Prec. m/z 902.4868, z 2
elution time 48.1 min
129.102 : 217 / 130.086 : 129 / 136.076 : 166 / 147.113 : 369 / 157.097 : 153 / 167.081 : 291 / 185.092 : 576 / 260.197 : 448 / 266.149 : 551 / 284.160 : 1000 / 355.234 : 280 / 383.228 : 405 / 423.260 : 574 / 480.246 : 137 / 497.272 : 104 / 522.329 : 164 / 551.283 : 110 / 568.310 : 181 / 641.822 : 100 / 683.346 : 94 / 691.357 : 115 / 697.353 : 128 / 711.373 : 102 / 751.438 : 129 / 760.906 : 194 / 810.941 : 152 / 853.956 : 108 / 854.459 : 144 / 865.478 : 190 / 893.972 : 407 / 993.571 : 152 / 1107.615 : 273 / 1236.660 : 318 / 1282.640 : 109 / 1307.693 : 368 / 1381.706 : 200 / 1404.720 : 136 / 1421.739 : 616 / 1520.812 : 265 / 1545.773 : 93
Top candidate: PSVVNAENKNTQVYLK
Confidence: secure
Monoisotopic mass: 1802.9527 Da
Precursor mass error: +3.5 ppm
Matched intensity: 97%
Source protein: PAX3- and PAX7-binding protein 1 (PAXBP1, Q9Y5B6)
Taxon: Homo sapiens
Cleavage: one end was not made by the enzyme
What each peak is:
284.160 → b3
1421.739 → y12
185.092 → b2
423.260 → y3
266.149 → b3-H2O
260.197 → y2
893.972 → precursor-NH3^2
383.228 → b4
147.113 → y1
1307.693 → y11
1236.660 → y10
167.081 → b2-H2O
355.234 → a4
1107.615 → y9
1520.812 → y13
129.102 → y1-H2O
1381.706 → b13
760.906 → y13^2
865.478 → y7
568.310 → b6
136.076 → imm(Y)
522.329 → y4
157.097 → a2
993.571 → y8
854.459 → y15^2 iso1
480.246 → b5-NH3
1404.720 → y12-NH3
130.086 → y1-NH3
751.438 → y6
697.353 → b7
691.357 → b13^2
551.283 → b6-NH3
1282.640 → b12
853.956 → y15^2
497.272 → b5
711.373 → y12^2
641.822 → b12^2

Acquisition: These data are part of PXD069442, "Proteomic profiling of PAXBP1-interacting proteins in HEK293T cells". Material from Homo sapiens was analysed. The study maps the protein interaction network of the spliceosome assembly factor PAXBP1 in HEK293T cells to understand how it mediates spliceosome assembly and alternative splicing. Sample details: strain: HEK293T; material: cells; extract: in-gel tryptic digest of gel slices. Cleavage enzyme: trypsin. The peptide ions were fragmented by HCD; the mass spectrometer was Orbitrap Fusion.